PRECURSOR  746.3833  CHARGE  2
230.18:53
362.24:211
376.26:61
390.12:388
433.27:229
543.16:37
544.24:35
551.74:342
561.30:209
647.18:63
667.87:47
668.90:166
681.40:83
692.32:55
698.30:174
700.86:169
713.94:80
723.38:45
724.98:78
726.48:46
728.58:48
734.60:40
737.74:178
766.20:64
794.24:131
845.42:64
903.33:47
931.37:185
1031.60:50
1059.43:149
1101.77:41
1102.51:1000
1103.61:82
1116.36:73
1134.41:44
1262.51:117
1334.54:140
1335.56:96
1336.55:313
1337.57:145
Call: [+229.1629]-C[+57.0215]PC[+57.0215]FHQGK[+229.1629], 99%
PTMs: a TMT 6/10/11-plex tag on the N-terminus, carbamidomethylation on C1, carbamidomethylation on C3 and a TMT 6/10/11-plex tag on K8 | Molecular formula: C59[13C]8H104N16[15N]2O16S2 | Precursor error: -0.5 ppm | Cleavages seen: 6 of 7 | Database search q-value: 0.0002 | Protein match: von Willebrand factor (VWF, P04275) | Position in protein: 827-834 | Taxon: Homo sapiens | Neutral mass: 1490.752 Da | Residues the ladder does not order: P2-C3
Annotation: 362.24 = a1, 376.26 = y1, 390.12 = b1, 433.27 = y2, 551.74 = y7++, 561.30 = y3, 647.18 = b3, 681.40 = y4-NH3, 698.30 = y4, 766.20 = a4, 794.24 = b4, 845.42 = y5, 903.33 = a5, 931.37 = b5, 1059.43 = b6, 1102.51 = y7, 1103.61 = y7 iso1, 1116.36 = b7

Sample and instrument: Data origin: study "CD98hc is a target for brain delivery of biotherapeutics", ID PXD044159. Organism of origin: Homo sapiens. Digest: trypsin. Fragment spectra were generated by CID and measured on Orbitrap Fusion. Fragment tolerance: 0.5 m/z.